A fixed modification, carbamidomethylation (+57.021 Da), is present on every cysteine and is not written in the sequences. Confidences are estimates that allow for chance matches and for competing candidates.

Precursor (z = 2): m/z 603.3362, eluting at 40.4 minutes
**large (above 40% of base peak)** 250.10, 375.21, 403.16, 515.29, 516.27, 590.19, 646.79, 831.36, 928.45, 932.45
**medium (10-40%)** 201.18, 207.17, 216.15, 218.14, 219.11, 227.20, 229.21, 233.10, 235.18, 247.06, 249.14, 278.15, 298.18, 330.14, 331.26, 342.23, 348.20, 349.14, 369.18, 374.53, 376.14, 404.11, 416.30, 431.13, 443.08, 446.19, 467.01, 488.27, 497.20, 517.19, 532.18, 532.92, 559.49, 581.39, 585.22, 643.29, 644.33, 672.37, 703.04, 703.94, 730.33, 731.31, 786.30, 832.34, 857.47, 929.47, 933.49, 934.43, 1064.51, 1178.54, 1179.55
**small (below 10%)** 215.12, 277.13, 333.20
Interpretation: NYAANLILTGR
P(correct): 0.99
Calculated mass: 1204.6564 Da
Cleavages seen: 7 of 10
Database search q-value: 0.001
Order not fixed by the main ion series: N1-Y2, T9-R11
Peak annotations: 215.12 -> y2-NH3, 250.10 -> a2, 278.15 -> b2, 333.20 -> y3, 349.14 -> b3, 403.16 -> b4-NH3, 404.11 -> b4-NH3 isotope, 446.19 -> y4, 559.49 -> y5, 672.37 -> y6, 786.30 -> y7, 857.47 -> y8, 928.45 -> y9, 929.47 -> y9 isotope

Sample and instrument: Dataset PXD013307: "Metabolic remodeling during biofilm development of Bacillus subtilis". The sample was prepared from Bacillus subtilis subsp. subtilis NCIB 3610 = ATCC 6051 = DSM 10. Digestion: trypsin. Fragmentation method: HCD. Fragment m/z values are accurate only to about 0.5.